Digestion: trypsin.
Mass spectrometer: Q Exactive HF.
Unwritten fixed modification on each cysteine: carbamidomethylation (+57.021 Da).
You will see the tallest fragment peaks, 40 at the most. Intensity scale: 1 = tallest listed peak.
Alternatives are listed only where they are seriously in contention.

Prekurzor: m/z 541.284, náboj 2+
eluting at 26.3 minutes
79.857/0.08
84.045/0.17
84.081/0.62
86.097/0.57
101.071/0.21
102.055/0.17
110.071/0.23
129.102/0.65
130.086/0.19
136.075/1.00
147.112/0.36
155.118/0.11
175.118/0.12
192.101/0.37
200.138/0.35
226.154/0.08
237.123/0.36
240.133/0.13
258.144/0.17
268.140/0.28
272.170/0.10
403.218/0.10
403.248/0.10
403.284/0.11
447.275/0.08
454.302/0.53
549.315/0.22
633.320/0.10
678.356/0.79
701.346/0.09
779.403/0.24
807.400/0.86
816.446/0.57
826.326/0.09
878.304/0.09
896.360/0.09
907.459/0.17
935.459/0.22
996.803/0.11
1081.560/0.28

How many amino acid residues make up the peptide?
9 amino acid residues.

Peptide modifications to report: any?
Yes; cyclisation to pyroglutamate on the N-terminus.

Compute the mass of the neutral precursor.
Mass (neutral) 1080.553 Da, computed as (m/z − 1.00728) × 2.

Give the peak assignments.
147.11 (y1+) | 701.35 (y6+) | 268.14 (b2+) | 549.32 (b5+) | 678.36 (b6+) | 807.40 (b7+) | 935.46 (b8+) | 129.10 (y1-H2O+) | 130.09 (y1-NH3+) | 258.14 (y2-NH3+) | 84.05 (a1+) | 779.40 (a7+) | 907.46 (a8+) | 1081.56 (parent+) | 84.08 (imm. K-NH3) | 86.10 (imm. L/I) | 101.07 (imm. Q) | 102.06 (imm. E)

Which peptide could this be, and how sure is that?
- (pyro)-QRIPAEEQK | 99%

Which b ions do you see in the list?
b2, b5, b6, b7 and b8.

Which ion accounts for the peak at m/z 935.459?
The signal at m/z 935.459 is annotated b8+: the first 8 residues (QRIPAEEQ), charge 1+.